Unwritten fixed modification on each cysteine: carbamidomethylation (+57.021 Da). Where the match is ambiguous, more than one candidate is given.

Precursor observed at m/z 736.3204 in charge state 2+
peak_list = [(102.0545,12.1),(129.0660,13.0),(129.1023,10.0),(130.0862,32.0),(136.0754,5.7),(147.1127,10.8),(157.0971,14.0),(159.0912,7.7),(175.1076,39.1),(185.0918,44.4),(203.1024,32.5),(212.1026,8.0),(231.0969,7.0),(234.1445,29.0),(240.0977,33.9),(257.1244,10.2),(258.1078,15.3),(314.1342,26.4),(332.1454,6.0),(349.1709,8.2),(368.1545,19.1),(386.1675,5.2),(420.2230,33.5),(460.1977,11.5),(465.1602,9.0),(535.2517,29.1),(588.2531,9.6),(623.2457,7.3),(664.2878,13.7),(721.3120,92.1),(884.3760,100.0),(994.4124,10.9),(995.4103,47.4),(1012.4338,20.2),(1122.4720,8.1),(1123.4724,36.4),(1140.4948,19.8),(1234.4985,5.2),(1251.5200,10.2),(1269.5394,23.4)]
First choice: TTEQQYGEDWSK
How sure: 0.99
Theoretical neutral mass: 1470.6263 Da; Precursor error: -0.0 ppm; Matched intensity: 94%; Cleavages seen: 10 of 11; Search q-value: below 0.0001; From protein: Actin-related protein 8 (SMACR_07086, A0A8S8ZLG7)
Assigned peaks: 102.0545: immonium E | 129.1023: y1-H2O | 130.0862: y1-NH3 | 136.0754: immonium Y | 147.1127: y1 | 159.0912: immonium W | 175.1076: a2 | 185.0918: b2-H2O | 203.1024: b2 | 231.0969: internal TE | 234.1445: y2 | 240.0977: internal EQ-H2O | 257.1244: internal QQ | 258.1078: internal EQ | 314.1342: b3-H2O | 332.1454: b3 | 368.1545: internal EQQ-H2O | 386.1675: internal EQQ | 420.2230: y3 | 460.1977: b4 | 465.1602: internal YGED | 535.2517: y4 | 588.2531: b5 | 664.2878: y5 | 721.3120: y6 | 884.3760: y7 | 994.4124: y8-H2O | 995.4103: y8-NH3 | 1012.4338: y8 | 1122.4720: y9-H2O | 1123.4724: y9-NH3 | 1140.4948: y9 | 1251.5200: y10-H2O | 1269.5394: y10

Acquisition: Organism(s): Sordaria macrospora. The sample: strain: R19027 (wild type); genotype: wild type; genome: PRJNA391581; material: mycelium; time: 7 days; medium: BMM liquid medium; method: trypsin digestion, pH 8. The enzyme used for digestion was trypsin.